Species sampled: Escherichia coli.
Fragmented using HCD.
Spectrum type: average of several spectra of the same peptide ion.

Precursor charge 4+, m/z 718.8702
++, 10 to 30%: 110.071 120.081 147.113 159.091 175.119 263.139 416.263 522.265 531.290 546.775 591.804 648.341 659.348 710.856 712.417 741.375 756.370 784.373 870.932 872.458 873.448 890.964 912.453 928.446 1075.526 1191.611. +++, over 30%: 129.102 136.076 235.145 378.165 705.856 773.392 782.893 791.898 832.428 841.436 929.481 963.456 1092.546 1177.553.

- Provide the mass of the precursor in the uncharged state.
  2871.452 Da [(m/z − 1.00728) × 4].

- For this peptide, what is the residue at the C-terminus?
  R, that is, arginine.

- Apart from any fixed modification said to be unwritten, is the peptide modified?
  No, none to report.

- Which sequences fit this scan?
  KVLFSHPGSNDLDATVVYGVNQDQLR
Est. probability: 99%

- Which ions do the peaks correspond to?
  110.071: imm H
120.081: imm F
136.076: imm Y
175.119: y1
235.145: internal VY-CO
263.139: internal VY
416.263: y3
531.290: y4
546.775: y9++
591.804: b11++
648.341: b12++
659.348: y5
705.856: b13++
712.417: b6
741.375: b14++
756.370: y6-NH3
773.392: y6
782.893: b15-H2O++
791.898: b15++
832.428: b16-H2O++
841.436: b16++
872.458: y7
873.448: y7 iso1
890.964: b17++
912.453: y8-NH3
929.481: y8
1075.526: y9-NH3
1092.546: y9
1191.611: y10

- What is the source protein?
  D-erythrose-4-phosphate dehydrogenase (epd, P0A9B6), residues 119 to 144.

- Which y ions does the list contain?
  y1, y3, y4, y5, y6, y7, y8, y9 and y10.

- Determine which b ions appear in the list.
  b6, b11, b12, b13, b14, b15, b16 and b17.

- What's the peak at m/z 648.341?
  That's b12++ at m/z 648.341, in other words the first 12 residues (KVLFSHPGSNDL), charge 2+.